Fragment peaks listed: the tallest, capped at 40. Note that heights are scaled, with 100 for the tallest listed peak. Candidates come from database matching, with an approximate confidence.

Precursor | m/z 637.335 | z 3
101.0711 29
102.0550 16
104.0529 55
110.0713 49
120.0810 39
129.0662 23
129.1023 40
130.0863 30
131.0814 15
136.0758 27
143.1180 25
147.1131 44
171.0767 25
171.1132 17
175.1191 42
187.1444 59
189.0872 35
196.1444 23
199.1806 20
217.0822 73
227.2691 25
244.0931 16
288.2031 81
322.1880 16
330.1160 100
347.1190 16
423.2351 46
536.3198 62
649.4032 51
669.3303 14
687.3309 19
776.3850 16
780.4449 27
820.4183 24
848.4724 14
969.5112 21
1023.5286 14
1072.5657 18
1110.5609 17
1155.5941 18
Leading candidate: IGASATDALSDQMLITFR
Confidence: 90%
Modified residues: none; Explained intensity: 35%; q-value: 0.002; Observed mass: 1908.983 Da
Annotated peaks:
mz,ion
175.1191,y1
322.1880,y2
423.2351,y3
536.3198,y4
649.4032,y5
780.4449,y6
1023.5286,y8
1110.5609,y9
171.1132,b2
687.3309,b8
143.1180,a2
101.0711,immonium Q
104.0529,immonium M
120.0810,immonium F

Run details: Cleavage enzyme: trypsin. Method used for fragmentation: HCD.